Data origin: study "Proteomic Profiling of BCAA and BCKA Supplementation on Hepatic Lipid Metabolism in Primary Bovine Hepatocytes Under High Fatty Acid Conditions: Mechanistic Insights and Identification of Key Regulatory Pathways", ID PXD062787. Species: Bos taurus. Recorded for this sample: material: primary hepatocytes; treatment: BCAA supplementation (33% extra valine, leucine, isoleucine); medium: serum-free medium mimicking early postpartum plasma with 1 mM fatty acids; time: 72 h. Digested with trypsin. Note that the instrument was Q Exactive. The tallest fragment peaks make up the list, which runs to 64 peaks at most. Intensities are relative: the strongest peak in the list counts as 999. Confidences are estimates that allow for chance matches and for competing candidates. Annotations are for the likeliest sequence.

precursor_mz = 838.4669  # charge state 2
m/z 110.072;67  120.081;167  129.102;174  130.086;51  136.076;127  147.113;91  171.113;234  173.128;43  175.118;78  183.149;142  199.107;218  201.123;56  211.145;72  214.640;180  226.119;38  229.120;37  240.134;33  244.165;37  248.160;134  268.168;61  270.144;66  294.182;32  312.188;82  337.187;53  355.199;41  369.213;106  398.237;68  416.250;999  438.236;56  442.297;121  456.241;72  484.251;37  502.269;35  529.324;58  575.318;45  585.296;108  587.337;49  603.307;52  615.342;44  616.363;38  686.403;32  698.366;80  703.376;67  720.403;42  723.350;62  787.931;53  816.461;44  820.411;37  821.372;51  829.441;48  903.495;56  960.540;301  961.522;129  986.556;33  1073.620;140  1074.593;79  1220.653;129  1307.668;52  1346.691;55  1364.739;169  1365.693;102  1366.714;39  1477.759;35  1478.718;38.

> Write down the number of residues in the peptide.
Number of residues: 17.

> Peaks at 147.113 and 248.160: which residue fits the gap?
Gap of 101.047 observed, consistent with residue mass 101.048 for threonine (T).

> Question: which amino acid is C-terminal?
Lysine, i.e. K.

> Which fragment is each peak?
- 147.113: y(1) +K
- 248.160: y(2) +T
- 416.250: y(4) +PA
- 616.363: y(6) +SL
- 960.540: y(10)
- 1073.620: y(11) +L
- 1364.739: y(14) +GSF
- 787.931: y(16)++ +PI
- 199.107: b(2) +TP
- 312.188: b(3) +I
- 369.213: b(4) +G
- 456.241: b(5) +S
- 603.307: b(6) +F
- 129.102: y(1)-H2O
- 130.086: y(1)-NH3
- 398.237: y(4)-H2O
- 294.182: b(3)-H2O
- 438.236: b(5)-H2O
- 585.296: b(6)-H2O
- 171.113: a(2)
- 575.318: a(6)
- 173.128: internal SL-CO
- 183.149: internal PI-CO
- 201.123: internal SL
- 211.145: internal PI
- 270.144: internal PAT
- 355.199: internal PIGS
- 120.081: F immonium

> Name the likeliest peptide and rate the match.
TPIGSFLGSLSSLPATK [0.99]

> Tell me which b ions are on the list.
b2, b3, b4, b5 and b6.

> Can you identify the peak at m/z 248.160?
That's y(2) at m/z 248.160, in other words the last 2 residues (TK), charge 1+.

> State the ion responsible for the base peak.
The peak at m/z 416.250 belongs to y(4), i.e. the last 4 residues (PATK), charge 1+.